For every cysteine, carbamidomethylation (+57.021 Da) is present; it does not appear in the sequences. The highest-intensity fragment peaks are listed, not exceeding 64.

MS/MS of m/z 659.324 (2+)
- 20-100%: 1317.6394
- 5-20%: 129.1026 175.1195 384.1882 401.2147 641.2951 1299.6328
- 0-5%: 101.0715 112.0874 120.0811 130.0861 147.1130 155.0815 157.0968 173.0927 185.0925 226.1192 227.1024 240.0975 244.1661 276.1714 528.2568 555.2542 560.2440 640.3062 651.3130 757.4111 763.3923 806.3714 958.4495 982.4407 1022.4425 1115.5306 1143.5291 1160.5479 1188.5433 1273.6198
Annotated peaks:
ion	m/z
y1	175.1195
y7	763.3923
b2	276.1714
b4	555.2542
b10	1143.5291
a10	1115.5306
p	1317.6394
immonium Q	101.0715
immonium R-NH3	112.0874
immonium F	120.0811
Proposed peptide: FKQESTVATER, carrying a sodium ion in place of a proton (+21.982 Da) at an undetermined site
P(correct): 35%
Observed mass: 1316.633 Da

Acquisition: Origin (species): Homo sapiens. The study maps chromatin-bound STAG1 (SA1) interaction partners in HCT116 cells with and without acute auxin-induced RAD21 (cohesin) degradation. SA1 immunoprecipitations from untreated, auxin-treated, control siRNA and SA1 siRNA cells, plus IgG mock pulldowns, were compared by label-free quantification in three biological replicates. Experimental condition: strain: HCT116 RAD21-mAID-mClover OsTIR1; material: chromatin-bound protein immunoprecipitate. Protease for the digest: trypsin. Measurements were performed with Q Exactive as the instrument. Note that fragments of known charge are reported as if singly charged.